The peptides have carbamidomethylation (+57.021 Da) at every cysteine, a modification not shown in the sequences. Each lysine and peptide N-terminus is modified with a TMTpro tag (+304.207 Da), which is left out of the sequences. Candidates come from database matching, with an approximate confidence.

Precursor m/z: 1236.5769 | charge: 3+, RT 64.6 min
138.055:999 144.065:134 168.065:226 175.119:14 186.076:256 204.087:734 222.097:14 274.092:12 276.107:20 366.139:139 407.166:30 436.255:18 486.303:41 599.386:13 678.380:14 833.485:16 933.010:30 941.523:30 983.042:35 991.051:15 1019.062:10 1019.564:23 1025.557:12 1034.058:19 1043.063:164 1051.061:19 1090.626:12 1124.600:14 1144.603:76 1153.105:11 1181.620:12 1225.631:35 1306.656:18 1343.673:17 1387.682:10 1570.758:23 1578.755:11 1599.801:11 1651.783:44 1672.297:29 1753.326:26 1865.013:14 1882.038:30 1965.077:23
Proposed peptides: {"MIEN[Glycan:HexNAc5Hex5]GSLSFLPTLR": "good"}
Chemical formula: C148[13C]7H256N24[15N]2O74S
Cleavages seen: 7 of 13
Source protein: Biglycan (BGN, P21810)
Residues: 267-280
Species: Homo sapiens
Precursor neutral mass: 3706.709 Da
Order taken from the database: I2-E3, G5-L7, S8-F9, P11-L13
Annotation: y(1) +R at 175.12 | y(4) +PTL at 486.30 | y(5) +L at 599.39 | y(7) +SF at 833.49 | y(10) +GSL at 1090.63 | b(1) +M at 436.26 | b(3) +IE at 678.38 | ox HexNAc fragment at 138.06 | ox HexNAc fragment at 144.07 | ox HexNAc-2H2O at 168.07 | ox HexNAc-H2O at 186.08 | ox HexNAc at 204.09 | ox HexHexNAc at 366.14 | Y0^2 at 941.52 | Y1^2 at 1043.06 | Y2^2 at 1144.60 | Y3^2 at 1225.63 | Y4^2 at 1306.66 | Y5^2 at 1387.68 | Y0 at 1882.04

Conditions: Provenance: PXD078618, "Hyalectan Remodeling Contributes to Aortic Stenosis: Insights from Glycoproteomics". The material is from Homo sapiens. Sample conditions: material: aortic valve leaflet; extract: guanidine HCl extract, glycopeptide enriched (HILIC-Z); multiplexed groups: control valve, noncalcified and calcified regions of diseased valve, pooled reference. Digestion of the proteins employed trypsin. Recorded with HCD fragmentation (instrument: Orbitrap Ascend).